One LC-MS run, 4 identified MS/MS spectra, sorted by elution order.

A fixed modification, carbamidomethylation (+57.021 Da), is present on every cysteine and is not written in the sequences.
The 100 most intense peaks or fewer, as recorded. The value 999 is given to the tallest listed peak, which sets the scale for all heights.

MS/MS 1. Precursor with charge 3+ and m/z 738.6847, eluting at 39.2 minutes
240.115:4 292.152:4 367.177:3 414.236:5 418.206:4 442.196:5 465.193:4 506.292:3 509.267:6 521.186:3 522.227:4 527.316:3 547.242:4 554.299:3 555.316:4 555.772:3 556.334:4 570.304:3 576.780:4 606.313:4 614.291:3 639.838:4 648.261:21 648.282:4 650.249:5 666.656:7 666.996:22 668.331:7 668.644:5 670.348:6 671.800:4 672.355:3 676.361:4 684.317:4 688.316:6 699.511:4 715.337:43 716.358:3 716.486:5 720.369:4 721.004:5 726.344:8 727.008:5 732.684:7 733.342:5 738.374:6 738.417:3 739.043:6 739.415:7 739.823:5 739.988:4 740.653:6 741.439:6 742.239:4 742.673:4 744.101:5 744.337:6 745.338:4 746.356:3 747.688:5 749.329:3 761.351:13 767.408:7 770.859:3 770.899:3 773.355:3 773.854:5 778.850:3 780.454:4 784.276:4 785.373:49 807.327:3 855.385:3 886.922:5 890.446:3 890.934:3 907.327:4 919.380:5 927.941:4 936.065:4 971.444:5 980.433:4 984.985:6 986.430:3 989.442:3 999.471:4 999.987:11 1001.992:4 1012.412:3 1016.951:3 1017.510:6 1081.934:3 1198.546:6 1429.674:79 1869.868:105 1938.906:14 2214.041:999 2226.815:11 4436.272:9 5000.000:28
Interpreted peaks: 2214.04 precursor | 1869.87 y15 | 1429.67 y11 | 785.37 b7 | 715.34 y11^2 | 648.26 y5 | 1938.91 b16 | 761.35 y6 | 732.68 precursor-H2O^3 | 666.66 y16^3 | 670.35 b6 | 1017.51 y8 | 744.34 y6-NH3 | 886.92 y14^2 | 999.47 y16^2 | 555.32 b5 | 745.34 y6-NH3+i | 527.32 a5
Potential peptides:
1. SEKPIDDPEWQKLPCDEK: 90%
Residues the ladder does not order: S1-E2, P8-W10, Q11-K12, P14-D16, E17-K18

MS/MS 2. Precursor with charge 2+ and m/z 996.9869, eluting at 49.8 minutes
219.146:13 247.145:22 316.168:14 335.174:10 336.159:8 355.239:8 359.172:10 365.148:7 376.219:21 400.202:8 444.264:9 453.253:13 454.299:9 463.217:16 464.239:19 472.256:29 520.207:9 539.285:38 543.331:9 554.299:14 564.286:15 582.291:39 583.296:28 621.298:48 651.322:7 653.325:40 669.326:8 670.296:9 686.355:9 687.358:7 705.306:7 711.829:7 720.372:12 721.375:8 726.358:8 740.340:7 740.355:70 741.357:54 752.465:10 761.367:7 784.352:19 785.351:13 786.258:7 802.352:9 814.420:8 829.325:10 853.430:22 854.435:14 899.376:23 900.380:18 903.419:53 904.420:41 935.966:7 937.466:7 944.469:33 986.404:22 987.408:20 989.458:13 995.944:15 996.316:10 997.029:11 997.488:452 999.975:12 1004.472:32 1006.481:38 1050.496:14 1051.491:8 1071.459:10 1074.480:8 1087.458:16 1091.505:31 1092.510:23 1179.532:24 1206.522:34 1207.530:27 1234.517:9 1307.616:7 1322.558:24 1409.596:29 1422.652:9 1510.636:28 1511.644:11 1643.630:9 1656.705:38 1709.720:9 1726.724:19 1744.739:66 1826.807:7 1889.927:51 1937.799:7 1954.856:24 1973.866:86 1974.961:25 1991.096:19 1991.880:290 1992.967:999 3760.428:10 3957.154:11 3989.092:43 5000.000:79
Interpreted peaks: 1992.97 precursor | 621.30 y5 | 472.26 b4 | 1179.53 y10 | 853.43 y15^2 | 1050.50 y9 | 720.37 y6 | 359.17 b3 | 444.26 a4 | 686.36 b6 | 1422.65 y12 | 721.38 y6+i | 1051.49 y9+i | 726.36 b13-H2O^2 | 687.36 b6+i | 761.37 y13^2 | 711.83 y12^2 | 1307.62 y11 | 937.47 y16-H2O^2
Potential peptides:
1. TWAIVDKETNDVPYEGR: 90%
Residues the ladder does not order: T1-W2, T9-D11, P13-R17

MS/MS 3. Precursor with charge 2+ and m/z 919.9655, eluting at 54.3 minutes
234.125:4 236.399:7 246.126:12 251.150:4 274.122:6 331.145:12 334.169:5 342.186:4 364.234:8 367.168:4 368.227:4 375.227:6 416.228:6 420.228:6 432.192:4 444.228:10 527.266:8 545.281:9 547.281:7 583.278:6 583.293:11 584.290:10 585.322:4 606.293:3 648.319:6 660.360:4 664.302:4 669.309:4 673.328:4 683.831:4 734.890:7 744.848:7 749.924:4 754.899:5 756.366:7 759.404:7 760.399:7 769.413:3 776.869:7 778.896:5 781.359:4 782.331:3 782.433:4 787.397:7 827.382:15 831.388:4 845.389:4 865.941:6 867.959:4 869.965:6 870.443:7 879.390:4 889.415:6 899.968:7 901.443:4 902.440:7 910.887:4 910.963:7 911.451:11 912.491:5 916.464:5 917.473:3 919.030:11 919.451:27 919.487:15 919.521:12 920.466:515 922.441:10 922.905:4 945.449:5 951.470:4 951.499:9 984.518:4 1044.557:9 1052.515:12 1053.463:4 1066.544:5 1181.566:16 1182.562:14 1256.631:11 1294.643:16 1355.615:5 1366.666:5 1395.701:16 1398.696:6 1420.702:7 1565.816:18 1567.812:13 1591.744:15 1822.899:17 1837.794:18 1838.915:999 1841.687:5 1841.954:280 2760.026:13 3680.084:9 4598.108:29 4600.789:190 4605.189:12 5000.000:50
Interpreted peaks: 1838.92 precursor | 1565.82 y13 | 1395.70 y11 | 1181.57 y9 | 1294.64 y10 | 1182.56 y9+i | 1052.52 y8 | 246.13 a2 | 331.15 b3 | 1256.63 b11 | 583.29 y4 | 911.45 precursor-NH3^2 | 444.23 b4 | 1044.56 b9 | 545.28 b5 | 527.27 b5-H2O | 870.44 b8-H2O | 910.96 precursor-H2O^2 | 787.40 b7 | 759.40 a7 | 420.23 y3 | 274.12 b2 | 754.90 y12^2 | 951.47 y7 | 781.36 b13-H2O^2
Potential peptides:
1. CIGITIETRPDYCLK: 90%
Residues the ladder does not order: C1-I2, P10-D11, C13-K15

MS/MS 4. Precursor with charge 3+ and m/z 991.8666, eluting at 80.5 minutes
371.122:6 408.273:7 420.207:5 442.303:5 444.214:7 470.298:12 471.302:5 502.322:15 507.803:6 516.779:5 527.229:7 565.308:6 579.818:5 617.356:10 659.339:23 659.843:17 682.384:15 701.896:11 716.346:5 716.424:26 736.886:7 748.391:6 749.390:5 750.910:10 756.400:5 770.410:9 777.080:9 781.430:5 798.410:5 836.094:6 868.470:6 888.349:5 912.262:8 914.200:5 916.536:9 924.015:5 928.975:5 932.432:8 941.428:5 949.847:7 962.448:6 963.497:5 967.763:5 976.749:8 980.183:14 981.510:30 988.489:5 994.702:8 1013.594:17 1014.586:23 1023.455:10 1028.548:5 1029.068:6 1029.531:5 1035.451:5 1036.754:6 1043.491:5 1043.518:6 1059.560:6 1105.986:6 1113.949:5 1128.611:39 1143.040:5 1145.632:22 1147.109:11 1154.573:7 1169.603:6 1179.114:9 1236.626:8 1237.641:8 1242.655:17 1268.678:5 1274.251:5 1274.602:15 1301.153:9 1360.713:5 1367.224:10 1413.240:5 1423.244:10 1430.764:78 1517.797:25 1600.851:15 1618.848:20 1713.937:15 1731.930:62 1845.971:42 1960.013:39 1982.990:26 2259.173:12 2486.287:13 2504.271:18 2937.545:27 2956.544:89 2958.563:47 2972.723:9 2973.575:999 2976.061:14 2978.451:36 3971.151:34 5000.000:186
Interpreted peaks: 2973.58 precursor | 1430.76 b13 | 1731.93 b16 | 1845.97 b17 | 1128.61 y10 | 1517.80 b14 | 659.34 b12^2 | 1145.63 b10 | 1618.85 b15 | 2504.27 y23 | 1013.59 y9 | 659.84 b12^2+i | 1242.66 y11 | 682.38 b6 | 1600.85 b15-H2O | 502.32 y4 | 1713.94 b16-H2O | 2486.29 y23-H2O | 470.30 b4 | 1423.24 y26^2 | 1301.15 b24^2 | 916.54 y8 | 1236.63 b23^2 | 1029.53 b19^2 | 442.30 a4 | 516.78 b9^2 | 471.30 b4+i | 1028.55 y19^2
Potential peptides:
1. KIVEPDVHNLGDISTLNDPSVVEELIK: 90%
Source protein: Acetyl-coenzyme A synthetase (EDS130_LOCUS8140, A0A814HC23) | Residues the ladder does not order: I2-E4, P5-D6, V7-H8, G11-D12, S20-E23, L25-K27

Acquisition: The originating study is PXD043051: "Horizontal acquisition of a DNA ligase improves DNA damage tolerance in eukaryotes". The analysed material came from Adineta vaga. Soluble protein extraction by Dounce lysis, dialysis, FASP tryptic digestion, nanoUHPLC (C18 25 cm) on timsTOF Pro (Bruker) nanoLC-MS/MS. Sample details: material: whole animal soluble protein extract. Proteolysis: trypsin. Instrument | timsTOF Pro.